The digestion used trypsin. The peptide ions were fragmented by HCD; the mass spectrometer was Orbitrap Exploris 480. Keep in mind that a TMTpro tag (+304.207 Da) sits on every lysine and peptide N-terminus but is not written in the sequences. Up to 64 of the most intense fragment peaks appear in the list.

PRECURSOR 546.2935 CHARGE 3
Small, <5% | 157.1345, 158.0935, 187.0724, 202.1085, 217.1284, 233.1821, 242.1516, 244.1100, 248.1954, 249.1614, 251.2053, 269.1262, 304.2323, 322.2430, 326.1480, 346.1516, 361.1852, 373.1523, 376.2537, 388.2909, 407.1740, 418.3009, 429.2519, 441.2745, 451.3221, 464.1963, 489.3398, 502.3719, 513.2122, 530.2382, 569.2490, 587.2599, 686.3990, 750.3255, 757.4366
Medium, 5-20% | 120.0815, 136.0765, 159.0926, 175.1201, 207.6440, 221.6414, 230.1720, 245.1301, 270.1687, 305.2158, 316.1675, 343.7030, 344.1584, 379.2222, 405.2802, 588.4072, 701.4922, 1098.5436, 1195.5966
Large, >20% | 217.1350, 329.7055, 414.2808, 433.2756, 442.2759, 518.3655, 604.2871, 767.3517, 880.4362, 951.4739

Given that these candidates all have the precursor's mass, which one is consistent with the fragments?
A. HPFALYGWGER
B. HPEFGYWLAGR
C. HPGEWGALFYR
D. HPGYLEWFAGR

HPFALYGWGER, option A.

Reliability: almost certain
Interpreted peaks: 120.08: immonium F, 136.08: immonium Y, 158.09: y1-17, 159.09: immonium W, 175.12: y1, 187.07: int(GE), 217.14: int(PF-28), 221.64: b1^2, 244.11: int(GW), 245.13: int(PF), 270.17: b2^2, 305.22: whole tag, 316.17: int(PFA), 343.70: b3^2, 344.16: y3-17, 361.19: y3, 373.15: int(WGE), 379.22: b4^2, 407.17: int(YGW), 414.28: a1, 429.25: int(PFAL), 442.28: b1, 464.20: int(YGWG), 530.24: y4-17, 587.26: y5-17, 604.29: y5, 686.40: b3, 750.33: y6-17, 757.44: b4, 767.35: y6, 880.44: y7, 951.47: y8, 1098.54: y9, 1195.60: y10